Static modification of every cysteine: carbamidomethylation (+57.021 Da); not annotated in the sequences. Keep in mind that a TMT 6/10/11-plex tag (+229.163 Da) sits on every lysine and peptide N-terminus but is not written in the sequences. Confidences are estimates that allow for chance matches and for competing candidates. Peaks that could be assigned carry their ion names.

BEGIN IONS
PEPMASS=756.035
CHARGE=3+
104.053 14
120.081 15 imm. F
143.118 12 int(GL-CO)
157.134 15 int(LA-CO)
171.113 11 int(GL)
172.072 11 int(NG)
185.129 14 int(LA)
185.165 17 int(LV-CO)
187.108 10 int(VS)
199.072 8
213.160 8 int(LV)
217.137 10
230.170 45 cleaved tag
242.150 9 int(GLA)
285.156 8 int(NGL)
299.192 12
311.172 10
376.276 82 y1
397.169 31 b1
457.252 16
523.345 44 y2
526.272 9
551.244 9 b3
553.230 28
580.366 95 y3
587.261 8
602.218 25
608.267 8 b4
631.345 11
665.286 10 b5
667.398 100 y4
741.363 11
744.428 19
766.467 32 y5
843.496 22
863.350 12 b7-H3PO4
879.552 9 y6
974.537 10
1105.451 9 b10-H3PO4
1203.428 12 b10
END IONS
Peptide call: S(ph)PGGGS(ph)EANGLALVSGFK
Est. probability: 99%
Bonds covered: 11 of 17 | Protein match: Tight junction protein ZO-3 (TJP3, O95049) | Residues: 164-181 | Precursor neutral mass: 2265.083 Da | Order not fixed by the main ion series: P2-G3, S6-G10, L11-A12

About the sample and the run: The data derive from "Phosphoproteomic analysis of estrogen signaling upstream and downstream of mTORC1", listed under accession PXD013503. The sample was sourced from Homo sapiens. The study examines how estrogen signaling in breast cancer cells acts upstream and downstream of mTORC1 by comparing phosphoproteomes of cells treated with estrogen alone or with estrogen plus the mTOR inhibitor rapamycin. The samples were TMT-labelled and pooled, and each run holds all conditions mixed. MS instrument: Q Exactive.